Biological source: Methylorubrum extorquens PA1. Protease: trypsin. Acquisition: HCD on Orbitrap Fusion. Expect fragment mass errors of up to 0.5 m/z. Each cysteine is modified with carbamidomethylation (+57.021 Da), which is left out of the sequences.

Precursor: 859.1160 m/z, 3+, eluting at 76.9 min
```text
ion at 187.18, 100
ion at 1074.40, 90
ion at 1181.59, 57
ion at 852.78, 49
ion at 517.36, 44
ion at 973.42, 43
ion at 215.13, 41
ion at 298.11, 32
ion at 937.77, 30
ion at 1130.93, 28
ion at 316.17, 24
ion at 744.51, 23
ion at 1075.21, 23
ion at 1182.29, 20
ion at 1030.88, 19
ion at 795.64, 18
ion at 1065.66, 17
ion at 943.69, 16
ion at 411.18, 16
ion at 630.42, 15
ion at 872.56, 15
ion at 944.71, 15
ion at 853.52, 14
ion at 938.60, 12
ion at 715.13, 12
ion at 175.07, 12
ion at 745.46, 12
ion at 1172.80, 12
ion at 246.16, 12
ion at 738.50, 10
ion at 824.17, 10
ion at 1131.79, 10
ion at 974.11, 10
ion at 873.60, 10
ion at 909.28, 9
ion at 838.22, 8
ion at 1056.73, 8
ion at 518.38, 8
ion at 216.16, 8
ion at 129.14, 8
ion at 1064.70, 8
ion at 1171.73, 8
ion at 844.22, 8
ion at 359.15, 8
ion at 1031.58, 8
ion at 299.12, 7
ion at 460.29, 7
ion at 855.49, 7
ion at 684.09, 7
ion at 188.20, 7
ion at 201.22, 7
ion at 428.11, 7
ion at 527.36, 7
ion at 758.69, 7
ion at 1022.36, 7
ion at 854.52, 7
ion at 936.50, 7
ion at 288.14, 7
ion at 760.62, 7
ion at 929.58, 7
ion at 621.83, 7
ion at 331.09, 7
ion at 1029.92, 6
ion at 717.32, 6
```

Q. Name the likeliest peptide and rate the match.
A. TLTISDAGIGMSKEDLAQNLGTIAR
Conf.: 99%

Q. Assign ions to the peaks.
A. y1 175.07, y2 246.16, y3 359.15, y4 460.29, y5 517.36, y6 630.42, y7 744.51, y9 943.69, y10 1056.73, y11 1171.73, y13^2+ 715.13, y14^2+ 758.69, y15^2+ 824.17, y17^2+ 909.28, y18^2+ 937.77, y20^2+ 1030.88, y21^2+ 1074.40, y22^2+ 1130.93, y23^2+ 1181.59, b2 215.13, b10 929.58, b15^2+ 760.62, a2 187.18, y16^2+ or b17^2+ 852.78, y8 or b9 872.56, b19^2+ or y19^2+ 973.42, p-18^3+ 853.52, y5 iso1 518.38, y7 iso1 745.46

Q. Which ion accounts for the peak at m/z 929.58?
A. The m/z 929.58 peak is b10, meaning the first 10 residues (TLTISDAGIG), charge 1+.

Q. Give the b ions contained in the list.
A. b2, b10 and b15.